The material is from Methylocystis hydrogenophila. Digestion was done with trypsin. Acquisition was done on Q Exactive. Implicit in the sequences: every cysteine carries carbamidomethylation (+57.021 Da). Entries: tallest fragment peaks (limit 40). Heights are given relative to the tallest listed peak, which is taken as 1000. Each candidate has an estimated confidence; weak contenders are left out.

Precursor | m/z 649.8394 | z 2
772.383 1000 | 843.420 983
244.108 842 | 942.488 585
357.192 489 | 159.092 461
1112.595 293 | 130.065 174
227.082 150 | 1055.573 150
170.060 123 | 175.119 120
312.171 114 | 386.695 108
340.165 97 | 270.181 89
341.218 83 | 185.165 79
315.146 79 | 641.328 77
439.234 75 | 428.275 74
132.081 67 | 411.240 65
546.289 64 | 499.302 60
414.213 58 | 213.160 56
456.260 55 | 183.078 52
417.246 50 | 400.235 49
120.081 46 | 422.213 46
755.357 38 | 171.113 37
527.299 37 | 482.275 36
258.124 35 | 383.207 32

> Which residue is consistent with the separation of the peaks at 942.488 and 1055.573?
Peak-to-peak difference 113.085; matches leucine or isoleucine (L/I), residue mass 113.084.

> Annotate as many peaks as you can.
175.119 -> y1; 417.246 -> y3; 546.289 -> y4; 772.383 -> y6; 386.695 -> y6^2; 843.420 -> y7; 422.213 -> y7^2; 942.488 -> y8; 1055.573 -> y9; 1112.595 -> y10; 244.108 -> b2; 357.192 -> b3; 456.260 -> b4; 527.299 -> b5; 755.357 -> y6-NH3; 499.302 -> a5; 641.328 -> parent-NH3^2; 171.113 -> internal GL; 185.165 -> internal LV-CO; 213.160 -> internal LV; 270.181 -> internal GLV; 341.218 -> internal GLVA; 159.092 -> Imm-W

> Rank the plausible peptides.
1) WGLVAPEEIER	0.99

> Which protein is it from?
TonB-dependent receptor (LMG27198_07580, A0A9W6GRM8, Methylocystis echinoides), residues 178 to 188 (shared; other genes: 1).

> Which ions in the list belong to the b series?
b2, b3, b4 and b5.